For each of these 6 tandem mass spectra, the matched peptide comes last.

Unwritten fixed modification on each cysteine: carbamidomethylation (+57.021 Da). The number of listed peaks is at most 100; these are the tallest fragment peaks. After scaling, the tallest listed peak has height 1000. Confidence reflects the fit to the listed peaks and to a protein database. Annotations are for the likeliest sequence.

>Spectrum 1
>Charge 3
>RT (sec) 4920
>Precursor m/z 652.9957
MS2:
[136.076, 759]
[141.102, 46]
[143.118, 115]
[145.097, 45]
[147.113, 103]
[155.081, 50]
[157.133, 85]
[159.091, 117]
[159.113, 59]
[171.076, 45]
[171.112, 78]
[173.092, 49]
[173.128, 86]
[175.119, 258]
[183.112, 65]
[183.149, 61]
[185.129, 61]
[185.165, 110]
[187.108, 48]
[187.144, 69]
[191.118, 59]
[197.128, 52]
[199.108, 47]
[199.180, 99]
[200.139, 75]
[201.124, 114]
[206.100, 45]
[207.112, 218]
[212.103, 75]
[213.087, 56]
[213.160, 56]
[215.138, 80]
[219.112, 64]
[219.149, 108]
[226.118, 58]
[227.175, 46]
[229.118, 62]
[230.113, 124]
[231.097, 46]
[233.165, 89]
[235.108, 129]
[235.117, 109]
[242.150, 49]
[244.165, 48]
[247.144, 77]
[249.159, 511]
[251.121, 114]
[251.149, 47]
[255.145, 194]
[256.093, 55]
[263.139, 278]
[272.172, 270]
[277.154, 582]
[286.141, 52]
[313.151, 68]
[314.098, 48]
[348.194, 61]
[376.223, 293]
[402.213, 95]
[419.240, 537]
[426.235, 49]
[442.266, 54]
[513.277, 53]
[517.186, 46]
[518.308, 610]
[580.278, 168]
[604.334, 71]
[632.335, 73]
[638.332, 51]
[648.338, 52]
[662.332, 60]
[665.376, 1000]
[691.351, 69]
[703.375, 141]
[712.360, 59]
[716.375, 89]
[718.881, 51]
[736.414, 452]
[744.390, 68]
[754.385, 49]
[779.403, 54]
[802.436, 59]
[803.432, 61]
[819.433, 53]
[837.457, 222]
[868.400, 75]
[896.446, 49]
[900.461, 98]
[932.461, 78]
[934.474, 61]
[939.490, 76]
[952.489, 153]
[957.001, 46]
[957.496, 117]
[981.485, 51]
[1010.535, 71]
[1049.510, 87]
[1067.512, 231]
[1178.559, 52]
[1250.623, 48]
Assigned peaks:
m/z 175.119: y1
m/z 272.172: y2
m/z 419.240: y3
m/z 518.308: y4
m/z 665.376: y5
m/z 736.414: y6
m/z 837.457: y7
m/z 952.489: y8
m/z 1067.512: y9
m/z 277.154: b2
m/z 376.223: b3
m/z 604.334: b5
m/z 255.145: y2-NH3
m/z 402.213: y3-NH3
m/z 934.474: y8-H2O
m/z 1049.510: y9-H2O
m/z 744.390: b7-H2O
m/z 249.159: a2
m/z 145.097: int. TA-CO
m/z 155.081: int. TA-H2O
m/z 173.092: int. TA
m/z 185.165: int. VL-CO
m/z 191.118: int. AF-CO
m/z 201.124: int. LD-CO
m/z 212.103: int. TQ-H2O
m/z 213.160: int. VL
m/z 219.112: int. AF
m/z 219.149: int. FV-CO
m/z 229.118: int. LD
m/z 230.113: int. TQ
m/z 247.144: int. FV
m/z 263.139: int. YV
m/z 286.141: int. LDG
m/z 136.076: Y immonium
Proposed peptides:
1. IYVLDGTQN[Deamidated]DTAFVFPR (prob. 95%)
Molecular formula: C90H133N21O28 | Explained intensity: 62% | Source protein: Olfactomedin-like protein 3 (OLFML3, Q9NRN5) | Organism: Homo sapiens

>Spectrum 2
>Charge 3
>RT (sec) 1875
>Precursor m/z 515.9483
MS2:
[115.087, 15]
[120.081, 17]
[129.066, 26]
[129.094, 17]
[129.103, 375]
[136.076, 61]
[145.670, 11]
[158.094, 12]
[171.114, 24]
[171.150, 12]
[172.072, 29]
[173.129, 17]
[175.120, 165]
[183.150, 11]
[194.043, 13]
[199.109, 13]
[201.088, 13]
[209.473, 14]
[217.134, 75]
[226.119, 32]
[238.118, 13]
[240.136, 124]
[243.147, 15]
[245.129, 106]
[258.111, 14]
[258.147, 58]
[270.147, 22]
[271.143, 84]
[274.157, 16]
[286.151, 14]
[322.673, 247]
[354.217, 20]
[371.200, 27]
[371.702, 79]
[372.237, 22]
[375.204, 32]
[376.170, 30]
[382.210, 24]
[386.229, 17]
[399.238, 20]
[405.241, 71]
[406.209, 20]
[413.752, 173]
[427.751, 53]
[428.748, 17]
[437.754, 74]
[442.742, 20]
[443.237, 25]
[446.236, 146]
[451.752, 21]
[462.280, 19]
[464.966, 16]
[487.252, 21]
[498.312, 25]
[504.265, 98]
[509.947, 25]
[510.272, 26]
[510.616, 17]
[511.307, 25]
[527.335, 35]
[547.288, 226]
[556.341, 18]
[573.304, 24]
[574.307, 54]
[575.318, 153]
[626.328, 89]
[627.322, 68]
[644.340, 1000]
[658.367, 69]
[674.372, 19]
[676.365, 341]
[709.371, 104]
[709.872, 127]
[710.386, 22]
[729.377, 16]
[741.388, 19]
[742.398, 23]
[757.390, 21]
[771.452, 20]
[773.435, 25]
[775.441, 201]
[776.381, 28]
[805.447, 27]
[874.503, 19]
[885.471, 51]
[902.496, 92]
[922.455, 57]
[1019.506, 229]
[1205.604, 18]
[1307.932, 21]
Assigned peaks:
m/z 175.120: y1
m/z 375.204: y3
m/z 446.236: y4
m/z 547.288: y5
m/z 644.340: y6
m/z 322.673: y6^2
m/z 922.455: y8
m/z 1019.506: y9
m/z 574.307: y10^2
m/z 709.371: y13^2
m/z 243.147: b2
m/z 399.238: b4
m/z 527.335: b5
m/z 771.452: b7
m/z 386.229: b7^2
m/z 902.496: b8
m/z 451.752: b8^2
m/z 158.094: y1-NH3
m/z 286.151: y2-H2O
m/z 626.328: y6-H2O
m/z 627.322: y6-NH3
m/z 226.119: b2-NH3
m/z 382.210: b4-NH3
m/z 885.471: b8-NH3
m/z 442.742: b8-H2O^2
m/z 443.237: b8-NH3^2
m/z 874.503: a8
m/z 509.947: prec-H2O^3
m/z 510.272: prec-NH3^3
m/z 171.114: int. PT-CO
m/z 172.072: int. NG
m/z 199.109: int. PT
m/z 201.088: int. AE
m/z 217.134: int. PF-CO
m/z 245.129: int. PF
m/z 270.147: int. PTA
m/z 271.143: int. NGV
m/z 376.170: int. PFM
m/z 504.265: int. KPFM
m/z 120.081: F immonium
m/z 709.872: y13^2 13C
Proposed peptides:
1. KNGVKPFMPTAAER (prob. 99%)
Molecular formula: C68H112N20O19S | Explained intensity: 58% | Source protein: Coiled-coil-helix-coiled-coil-helix domain-containing protein 7 (CHCHD7, Q9BUK0) | Organism: Homo sapiens

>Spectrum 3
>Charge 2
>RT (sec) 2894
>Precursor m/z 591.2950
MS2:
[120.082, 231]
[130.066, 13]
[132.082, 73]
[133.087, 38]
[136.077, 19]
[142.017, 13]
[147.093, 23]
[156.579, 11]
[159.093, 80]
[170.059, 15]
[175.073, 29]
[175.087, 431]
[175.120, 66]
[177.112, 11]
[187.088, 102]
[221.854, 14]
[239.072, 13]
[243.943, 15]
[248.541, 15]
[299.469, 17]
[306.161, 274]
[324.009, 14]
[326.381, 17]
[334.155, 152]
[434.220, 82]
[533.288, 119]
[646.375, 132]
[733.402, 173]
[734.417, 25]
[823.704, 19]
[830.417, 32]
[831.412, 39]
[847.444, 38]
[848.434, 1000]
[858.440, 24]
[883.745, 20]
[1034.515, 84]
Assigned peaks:
m/z 175.120: y1
m/z 434.220: y3
m/z 533.288: y4
m/z 646.375: y5
m/z 733.402: y6
m/z 848.434: y7
m/z 1034.515: y8
m/z 334.155: b2
m/z 830.417: y7-H2O
m/z 831.412: y7-NH3
m/z 306.161: a2
m/z 120.082: F immonium
m/z 159.093: W immonium
Proposed peptides:
1. FWN[Deamidated]SIVMQR (prob. 99%)
Molecular formula: C54H80N14O14S | Explained intensity: 71% | Source protein: Coiled-coil-helix-coiled-coil-helix domain-containing protein 7 (CHCHD7, Q9BUK0) | Organism: Homo sapiens

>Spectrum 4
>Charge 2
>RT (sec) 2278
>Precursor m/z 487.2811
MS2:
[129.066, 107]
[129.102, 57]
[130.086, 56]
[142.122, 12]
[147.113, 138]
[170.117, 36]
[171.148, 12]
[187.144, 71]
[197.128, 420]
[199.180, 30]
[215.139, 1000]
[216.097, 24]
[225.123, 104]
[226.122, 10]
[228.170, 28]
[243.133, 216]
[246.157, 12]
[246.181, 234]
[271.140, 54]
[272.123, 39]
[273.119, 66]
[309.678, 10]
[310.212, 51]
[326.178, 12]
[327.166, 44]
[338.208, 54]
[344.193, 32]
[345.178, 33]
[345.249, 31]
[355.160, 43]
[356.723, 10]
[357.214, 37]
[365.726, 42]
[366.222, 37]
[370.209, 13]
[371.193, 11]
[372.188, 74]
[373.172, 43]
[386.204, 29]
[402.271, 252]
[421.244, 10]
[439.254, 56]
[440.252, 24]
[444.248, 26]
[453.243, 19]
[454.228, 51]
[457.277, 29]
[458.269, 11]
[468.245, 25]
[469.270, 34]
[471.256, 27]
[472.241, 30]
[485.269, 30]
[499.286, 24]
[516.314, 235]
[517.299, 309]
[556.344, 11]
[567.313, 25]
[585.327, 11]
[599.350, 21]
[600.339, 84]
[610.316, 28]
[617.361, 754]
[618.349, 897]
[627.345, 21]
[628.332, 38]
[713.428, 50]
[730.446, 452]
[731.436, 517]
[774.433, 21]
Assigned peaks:
m/z 147.113: y1
m/z 246.181: y2
m/z 345.249: y3
m/z 402.271: y4
m/z 517.299: y5
m/z 618.349: y6
m/z 309.678: y6^2
m/z 731.436: y7
m/z 366.222: y7^2
m/z 243.133: b2
m/z 129.102: y1-H2O
m/z 130.086: y1-NH3
m/z 228.170: y2-H2O
m/z 600.339: y6-H2O
m/z 713.428: y7-H2O
m/z 357.214: y7-H2O^2
m/z 225.123: b2-H2O
m/z 338.208: b3-H2O
m/z 439.254: b4-H2O
m/z 215.139: a2
m/z 272.123: int. N[Deamidated]GV
m/z 371.193: int. N[Deamidated]GVV
m/z 373.172: int. TN[Deamidated]GV
Proposed peptides:
1. EIITN[Deamidated]GVVK (prob. 95%)
Molecular formula: C43H76N10O15 | Explained intensity: 57% | Source protein: KH homology domain-containing protein 4 (KHDC4, Q7Z7F0) | Organism: Homo sapiens

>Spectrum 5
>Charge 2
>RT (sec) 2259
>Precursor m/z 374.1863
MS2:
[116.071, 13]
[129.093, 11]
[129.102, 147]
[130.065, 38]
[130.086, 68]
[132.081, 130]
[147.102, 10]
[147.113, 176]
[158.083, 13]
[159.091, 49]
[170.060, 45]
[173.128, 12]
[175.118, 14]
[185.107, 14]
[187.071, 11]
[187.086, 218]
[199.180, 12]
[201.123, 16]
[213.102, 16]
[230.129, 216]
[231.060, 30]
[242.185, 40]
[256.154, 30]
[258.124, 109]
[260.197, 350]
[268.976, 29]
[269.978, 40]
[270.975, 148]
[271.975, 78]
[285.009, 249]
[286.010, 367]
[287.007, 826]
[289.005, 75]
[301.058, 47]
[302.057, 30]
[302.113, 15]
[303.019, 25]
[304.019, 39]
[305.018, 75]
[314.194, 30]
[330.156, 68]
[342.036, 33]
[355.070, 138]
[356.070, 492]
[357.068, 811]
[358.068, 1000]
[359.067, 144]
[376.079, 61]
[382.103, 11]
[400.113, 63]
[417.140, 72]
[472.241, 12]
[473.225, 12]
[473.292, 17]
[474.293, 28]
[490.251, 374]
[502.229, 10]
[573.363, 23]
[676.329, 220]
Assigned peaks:
m/z 147.113: y1
m/z 260.197: y2
m/z 490.251: y4
m/z 676.329: y5
m/z 258.124: b2
m/z 129.102: y1-H2O
m/z 130.086: y1-NH3
m/z 242.185: y2-H2O
m/z 472.241: y4-H2O
m/z 473.225: y4-NH3
m/z 330.156: y5-NH3^2
m/z 230.129: a2
m/z 417.140: int. WN[Deamidated]D
m/z 159.091: W immonium
Proposed peptides:
1. AWN[Deamidated]DIK (prob. 98%)
Molecular formula: C34H50N8O11 | Explained intensity: 26% | Source protein: Large ribosomal subunit protein uL4 (RPL4, P36578) | Organism: Homo sapiens

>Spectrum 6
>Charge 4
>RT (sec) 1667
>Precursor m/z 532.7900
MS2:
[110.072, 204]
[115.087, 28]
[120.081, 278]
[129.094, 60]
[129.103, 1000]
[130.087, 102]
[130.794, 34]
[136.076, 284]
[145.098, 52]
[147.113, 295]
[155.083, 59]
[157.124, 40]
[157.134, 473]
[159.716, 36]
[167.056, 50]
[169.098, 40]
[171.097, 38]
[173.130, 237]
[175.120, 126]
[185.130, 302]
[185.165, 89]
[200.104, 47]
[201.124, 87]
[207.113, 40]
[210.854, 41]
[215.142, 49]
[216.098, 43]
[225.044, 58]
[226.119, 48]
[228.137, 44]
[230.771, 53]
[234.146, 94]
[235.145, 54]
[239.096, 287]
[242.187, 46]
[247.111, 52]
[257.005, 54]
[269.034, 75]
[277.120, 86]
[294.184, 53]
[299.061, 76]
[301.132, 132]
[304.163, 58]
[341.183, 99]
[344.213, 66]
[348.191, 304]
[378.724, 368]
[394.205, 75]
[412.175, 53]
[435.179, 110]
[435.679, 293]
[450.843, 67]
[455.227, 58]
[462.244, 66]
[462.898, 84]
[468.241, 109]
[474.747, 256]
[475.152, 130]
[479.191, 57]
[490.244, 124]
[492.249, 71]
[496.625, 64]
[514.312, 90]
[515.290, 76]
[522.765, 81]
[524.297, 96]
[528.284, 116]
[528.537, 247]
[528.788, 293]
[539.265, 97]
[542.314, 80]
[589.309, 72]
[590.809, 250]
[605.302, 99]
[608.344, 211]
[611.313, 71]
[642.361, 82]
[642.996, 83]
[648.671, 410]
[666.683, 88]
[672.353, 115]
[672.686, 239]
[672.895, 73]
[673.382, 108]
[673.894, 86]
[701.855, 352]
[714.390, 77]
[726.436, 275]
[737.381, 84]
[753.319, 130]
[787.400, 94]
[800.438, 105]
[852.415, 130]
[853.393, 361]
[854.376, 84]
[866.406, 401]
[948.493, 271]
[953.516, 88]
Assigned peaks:
m/z 147.113: y1
m/z 294.184: y2
m/z 608.344: y5
m/z 737.381: y6
m/z 948.493: y8
m/z 474.747: y8^2
m/z 701.855: y12^2
m/z 468.241: y12^3
m/z 648.671: y16^3
m/z 672.353: y17^3
m/z 185.130: b2
m/z 726.436: b6
m/z 129.103: y1-H2O
m/z 130.087: y1-NH3
m/z 522.765: y9-H2O^2
m/z 157.134: a2
m/z 528.284: prec-H2O^4
m/z 528.537: prec-NH3^4
m/z 341.183: int. PDK
m/z 455.227: int. PDKN
m/z 542.314: int. LKYH
m/z 110.072: H immonium
m/z 120.081: F immonium
m/z 136.076: Y immonium
m/z 528.788: prec-NH3^4 13C
m/z 672.686: y17^3 13C
Proposed peptides:
1. LALKYHPDKNPNEGEKFK (prob. 90%)
Molecular formula: C97H150N26O28 | Explained intensity: 47% | Source protein: DnaJ homolog subfamily A member 1 (DNAJA1, P31689) | Organism: Homo sapiens

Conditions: The specimen is from Homo sapiens. For digestion, trypsin was used. Spectra were acquired by HCD fragmentation.